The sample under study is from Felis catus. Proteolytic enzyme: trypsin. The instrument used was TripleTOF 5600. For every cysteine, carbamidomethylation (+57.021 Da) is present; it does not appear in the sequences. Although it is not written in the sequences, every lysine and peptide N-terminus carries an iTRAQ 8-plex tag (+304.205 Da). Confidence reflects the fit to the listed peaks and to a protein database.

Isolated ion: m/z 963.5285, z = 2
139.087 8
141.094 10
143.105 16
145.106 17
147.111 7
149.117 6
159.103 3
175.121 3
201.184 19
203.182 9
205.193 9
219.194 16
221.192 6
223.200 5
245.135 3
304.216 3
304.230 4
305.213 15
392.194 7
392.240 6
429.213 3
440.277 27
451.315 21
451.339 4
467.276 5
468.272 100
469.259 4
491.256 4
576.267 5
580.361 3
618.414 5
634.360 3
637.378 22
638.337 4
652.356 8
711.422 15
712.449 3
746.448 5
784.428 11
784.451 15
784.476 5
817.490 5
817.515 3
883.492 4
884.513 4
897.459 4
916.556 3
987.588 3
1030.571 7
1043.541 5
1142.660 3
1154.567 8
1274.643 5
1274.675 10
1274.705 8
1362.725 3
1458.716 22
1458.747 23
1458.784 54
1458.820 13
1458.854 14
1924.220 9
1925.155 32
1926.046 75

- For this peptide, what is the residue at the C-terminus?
  K = lysine.

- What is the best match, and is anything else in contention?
  YPSPFFVFGEK [0.99]

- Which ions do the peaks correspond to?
  451.315 y1, 580.361 y2, 637.378 y3, 784.451 y4, 1030.571 y6, 1274.705 y8, 1458.784 y10, 468.272 b1, 652.356 b3, 1043.541 b6, 440.277 a1, 1926.046 precursor, 392.194 int. PFF, 429.213 int. PSPF, 305.213 tag ion

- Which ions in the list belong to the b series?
  b1, b3 and b6.